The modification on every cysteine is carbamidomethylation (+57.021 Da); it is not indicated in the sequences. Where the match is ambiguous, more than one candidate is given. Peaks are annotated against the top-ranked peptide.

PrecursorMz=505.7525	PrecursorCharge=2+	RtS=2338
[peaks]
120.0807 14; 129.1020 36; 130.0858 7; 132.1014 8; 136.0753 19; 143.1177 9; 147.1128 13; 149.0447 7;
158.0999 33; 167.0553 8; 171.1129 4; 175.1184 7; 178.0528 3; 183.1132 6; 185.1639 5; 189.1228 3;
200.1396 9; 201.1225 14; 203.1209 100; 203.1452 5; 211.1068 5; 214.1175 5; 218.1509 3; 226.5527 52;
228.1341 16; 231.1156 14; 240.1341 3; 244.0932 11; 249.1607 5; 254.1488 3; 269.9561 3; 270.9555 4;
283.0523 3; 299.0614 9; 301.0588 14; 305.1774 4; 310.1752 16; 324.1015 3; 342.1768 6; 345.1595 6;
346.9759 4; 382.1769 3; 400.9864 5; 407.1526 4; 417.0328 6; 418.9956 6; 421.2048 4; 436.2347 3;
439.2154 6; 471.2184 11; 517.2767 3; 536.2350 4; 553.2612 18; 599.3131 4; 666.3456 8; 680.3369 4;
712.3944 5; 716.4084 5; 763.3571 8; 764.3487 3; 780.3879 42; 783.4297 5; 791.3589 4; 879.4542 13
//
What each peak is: 147.1128: y1+ | 310.1752: y2+ | 439.2154: y3+ | 553.2612: y4+ | 666.3456: y5+ | 780.3879: y6+ | 879.4542: y7+ | 231.1156: b2+ | 345.1595: b3+ | 129.1020: y1-H2O+ | 130.0858: y1-NH3+ | 421.2048: y3-H2O+ | 536.2350: y4-NH3+ | 763.3571: y6-NH3+ | 203.1209: a2+ | 200.1396: int NI-CO | 214.1175: int VN | 228.1341: int NI | 244.0932: int NE | 342.1768: int NIN | 407.1526: int NEY | 471.2184: int NINE | 136.0753: immonium Y
ID: MVNINEYK - very high, 99%
Modified residues: none
Elemental formula: C44H71N11O14S
Intensity explained: 56%
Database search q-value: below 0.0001
From protein: Glutamine-dependent NAD(+) synthetase (nadE, H9UAS8)
Location: 543-550
Protein's organism: Fervidobacterium pennivorans
Neutral mass: 1009.490 Da

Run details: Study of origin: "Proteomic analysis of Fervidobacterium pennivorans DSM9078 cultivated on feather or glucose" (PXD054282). Organism: Fervidobacterium pennivorans DSM 9078. Sample conditions: strain: DSM 9078; genome: CP003260. Proteins were proteolysed with trypsin. Source instrument: Orbitrap Exploris 480.